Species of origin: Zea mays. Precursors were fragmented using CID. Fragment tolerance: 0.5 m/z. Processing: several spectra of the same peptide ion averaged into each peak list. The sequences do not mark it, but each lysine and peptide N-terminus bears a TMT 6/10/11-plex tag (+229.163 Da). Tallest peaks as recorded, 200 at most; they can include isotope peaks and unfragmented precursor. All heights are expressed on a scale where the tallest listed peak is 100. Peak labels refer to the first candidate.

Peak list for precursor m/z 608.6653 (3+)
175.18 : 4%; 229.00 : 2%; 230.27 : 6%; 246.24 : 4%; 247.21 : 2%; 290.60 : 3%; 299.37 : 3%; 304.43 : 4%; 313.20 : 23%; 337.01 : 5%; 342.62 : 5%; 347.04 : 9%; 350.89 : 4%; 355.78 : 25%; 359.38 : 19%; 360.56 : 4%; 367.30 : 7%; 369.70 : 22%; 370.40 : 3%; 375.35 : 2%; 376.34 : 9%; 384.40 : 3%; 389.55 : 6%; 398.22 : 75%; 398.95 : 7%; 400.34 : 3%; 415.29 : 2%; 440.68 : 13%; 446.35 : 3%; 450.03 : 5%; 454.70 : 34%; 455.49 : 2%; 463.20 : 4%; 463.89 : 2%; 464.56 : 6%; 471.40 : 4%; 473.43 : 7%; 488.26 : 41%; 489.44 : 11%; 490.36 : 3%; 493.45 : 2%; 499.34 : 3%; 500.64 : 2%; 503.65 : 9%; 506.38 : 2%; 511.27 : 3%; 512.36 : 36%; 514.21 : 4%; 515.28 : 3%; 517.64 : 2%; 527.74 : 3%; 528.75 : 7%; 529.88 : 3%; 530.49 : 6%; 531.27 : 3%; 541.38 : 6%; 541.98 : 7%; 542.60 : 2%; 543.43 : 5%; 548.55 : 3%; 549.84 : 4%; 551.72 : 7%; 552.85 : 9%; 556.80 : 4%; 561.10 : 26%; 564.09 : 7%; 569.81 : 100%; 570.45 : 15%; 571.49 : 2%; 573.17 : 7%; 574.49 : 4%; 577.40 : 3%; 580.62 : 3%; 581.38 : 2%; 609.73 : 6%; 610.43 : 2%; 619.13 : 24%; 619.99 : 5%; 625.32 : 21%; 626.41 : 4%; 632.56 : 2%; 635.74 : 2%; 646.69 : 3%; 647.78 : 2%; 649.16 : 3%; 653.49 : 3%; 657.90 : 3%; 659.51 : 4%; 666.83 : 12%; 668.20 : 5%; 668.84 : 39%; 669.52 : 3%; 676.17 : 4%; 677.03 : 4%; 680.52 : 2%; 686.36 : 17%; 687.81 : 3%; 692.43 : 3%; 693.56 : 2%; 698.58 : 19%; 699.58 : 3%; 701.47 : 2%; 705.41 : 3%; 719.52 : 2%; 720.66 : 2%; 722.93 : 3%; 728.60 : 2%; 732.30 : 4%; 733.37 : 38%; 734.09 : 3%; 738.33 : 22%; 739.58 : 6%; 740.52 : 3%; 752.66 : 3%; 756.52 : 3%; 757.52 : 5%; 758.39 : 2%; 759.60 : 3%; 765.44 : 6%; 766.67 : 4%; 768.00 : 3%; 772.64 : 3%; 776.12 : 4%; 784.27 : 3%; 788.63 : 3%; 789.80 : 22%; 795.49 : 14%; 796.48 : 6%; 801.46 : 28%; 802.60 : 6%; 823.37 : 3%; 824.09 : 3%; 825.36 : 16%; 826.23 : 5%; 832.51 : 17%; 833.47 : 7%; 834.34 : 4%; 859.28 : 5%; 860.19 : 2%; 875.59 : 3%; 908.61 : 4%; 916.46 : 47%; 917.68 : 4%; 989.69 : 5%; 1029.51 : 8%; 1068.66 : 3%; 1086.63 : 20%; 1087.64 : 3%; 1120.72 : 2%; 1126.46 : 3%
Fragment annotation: y1 = 175.18; y2 = 246.24; y3 = 359.38; y4 = 488.26; y6 = 686.36; y7 = 801.46; y8 = 916.46; y9 = 1029.51; y10 = 1086.63; b1 = 367.30; b3 = 511.27; b4 = 625.32; b4++ = 313.20; b5 = 738.33; b5++ = 369.70; b6 = 795.49; b6++ = 398.22; b7 = 908.61; b7++ = 454.70; b8++ = 512.36; b9++ = 569.81; b10++ = 619.13; b11++ = 668.84; b12++ = 733.37; b13++ = 789.80; b14++ = 825.36; y3 M+1 = 360.56; y4 M+1 = 489.44; b4 M+1 = 626.41; b6 M+1 = 796.48; y7 M+1 = 802.60; y10 M+1 = 1087.64
First choice: HSGNIGLDDVVEIAR
Conf.: 99%
Share of listed intensity explained: 57%; Bonds covered: 13 of 14; Order not shown by the fragments: S2-G3